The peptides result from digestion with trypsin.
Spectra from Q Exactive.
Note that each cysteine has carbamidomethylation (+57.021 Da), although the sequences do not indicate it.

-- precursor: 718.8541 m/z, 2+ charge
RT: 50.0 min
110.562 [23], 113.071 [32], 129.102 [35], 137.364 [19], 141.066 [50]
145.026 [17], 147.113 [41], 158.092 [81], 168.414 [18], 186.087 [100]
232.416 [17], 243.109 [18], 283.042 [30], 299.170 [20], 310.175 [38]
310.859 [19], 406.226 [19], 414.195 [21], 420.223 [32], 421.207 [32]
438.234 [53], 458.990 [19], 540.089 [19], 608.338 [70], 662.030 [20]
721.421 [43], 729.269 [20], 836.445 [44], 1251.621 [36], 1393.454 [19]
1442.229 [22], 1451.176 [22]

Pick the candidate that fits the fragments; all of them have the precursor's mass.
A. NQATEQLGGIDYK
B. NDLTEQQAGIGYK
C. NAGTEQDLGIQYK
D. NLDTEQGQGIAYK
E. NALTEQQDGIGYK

NAGTEQDLGIQYK, choice C. How many b and y ions match? 3 for A, 3 for B, 9 for C, 2 for D and 5 for E.

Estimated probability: 99%
Explained peaks:
ion	m/z
b2	186.087
a2	158.092
y5	608.338
y3	438.234
y7	836.445
y6	721.421
y1	147.113
y2	310.175
y11	1251.621
y1-H2O	129.102
y3-NH3	421.207
y3-H2O	420.223
int QDLG	414.195
int GIQ	299.170
b3	243.109